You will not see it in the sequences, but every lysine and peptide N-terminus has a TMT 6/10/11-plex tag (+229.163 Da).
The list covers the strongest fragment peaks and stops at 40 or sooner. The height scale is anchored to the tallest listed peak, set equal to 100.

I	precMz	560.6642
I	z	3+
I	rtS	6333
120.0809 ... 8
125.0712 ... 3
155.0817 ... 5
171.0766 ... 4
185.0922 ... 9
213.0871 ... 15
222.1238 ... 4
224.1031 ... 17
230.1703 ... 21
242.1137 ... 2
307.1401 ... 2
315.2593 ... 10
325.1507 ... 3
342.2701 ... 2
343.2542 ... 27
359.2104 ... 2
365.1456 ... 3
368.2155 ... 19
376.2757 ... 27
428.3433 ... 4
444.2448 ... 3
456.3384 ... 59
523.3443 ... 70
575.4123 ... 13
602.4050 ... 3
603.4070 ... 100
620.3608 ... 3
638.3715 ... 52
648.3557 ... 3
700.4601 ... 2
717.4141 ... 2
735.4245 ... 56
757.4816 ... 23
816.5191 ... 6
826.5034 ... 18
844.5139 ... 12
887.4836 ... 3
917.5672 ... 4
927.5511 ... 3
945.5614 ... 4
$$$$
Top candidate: ILFPGSTPDFK (very high, 99%)
Precursor mass error: +0.5 ppm
Share of listed intensity explained: 95%
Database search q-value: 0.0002
Source protein: Microtubule-associated protein futsch (futsch, Q9W596)
Observed mass: 1678.971 Da
Peak annotations:
imm F 120.0809
internal PG 155.0817
internal PD-CO 185.0922
internal PD 213.0871
internal PGS-H2O 224.1031
tag ion 230.1703
internal PGS 242.1137
a1 315.2593
b1 343.2542
y4-H2O(2+) 359.2104
y4(2+) 368.2155
y1 376.2757
a2 428.3433
b2 456.3384
y2 523.3443
a3 575.4123
b3 603.4070
y3-H2O 620.3608
y3 638.3715
b4 700.4601
y4-H2O 717.4141
y4 735.4245
b5 757.4816
a6 816.5191
b6-H2O 826.5034
b6 844.5139
a7 917.5672
b7-H2O 927.5511
b7 945.5614

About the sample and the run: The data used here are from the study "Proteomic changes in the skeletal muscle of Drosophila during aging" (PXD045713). Sample: Drosophila melanogaster. The sample: run type: fraction series; strain: w1118; material: thorax (skeletal muscle), male; mixed conditions: age 1 week and 8 weeks; fraction: 14. Cleavage enzyme: trypsin. Instrument: Orbitrap Fusion, HCD.